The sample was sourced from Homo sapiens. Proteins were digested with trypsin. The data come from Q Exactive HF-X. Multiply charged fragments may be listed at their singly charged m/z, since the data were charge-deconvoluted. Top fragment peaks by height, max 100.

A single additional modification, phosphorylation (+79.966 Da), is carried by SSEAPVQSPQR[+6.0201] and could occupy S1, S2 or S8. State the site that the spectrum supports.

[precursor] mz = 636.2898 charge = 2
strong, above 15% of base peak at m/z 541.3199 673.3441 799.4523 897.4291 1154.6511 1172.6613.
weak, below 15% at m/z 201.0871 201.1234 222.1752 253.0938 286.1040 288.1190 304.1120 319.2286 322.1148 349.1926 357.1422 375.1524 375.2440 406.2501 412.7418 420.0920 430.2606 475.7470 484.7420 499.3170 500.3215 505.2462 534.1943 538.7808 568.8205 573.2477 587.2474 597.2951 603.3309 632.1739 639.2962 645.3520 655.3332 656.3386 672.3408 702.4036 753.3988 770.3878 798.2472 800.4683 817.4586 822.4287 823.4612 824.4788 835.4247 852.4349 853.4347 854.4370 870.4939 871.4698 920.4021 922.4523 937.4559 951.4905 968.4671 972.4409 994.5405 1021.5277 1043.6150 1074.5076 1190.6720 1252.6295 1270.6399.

The answer is S8, corresponding to SSEAPVQS[+79.9663]PQR[+6.0201]. The site that agrees with b3 at 304.1120, b4 at 375.1524 and y7 at 897.4291 is S8 and not S2. S8 accounts for b3 at 304.1120, b4 at 375.1524 and y7 at 897.4291, which S1 cannot do.

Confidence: very high
Fragment matches: 799.45 -> y7-H3PO4, 897.43 -> y7, 286.10 -> b3-H2O, 304.11 -> b3, 406.25 -> y3, 603.33 -> y5-H3PO4, 870.49 -> y8-H3PO4, 357.14 -> b4-H2O, 375.15 -> b4, 968.47 -> y8, 702.40 -> y6-H3PO4, 573.25 -> y4, 484.74 -> y8 2+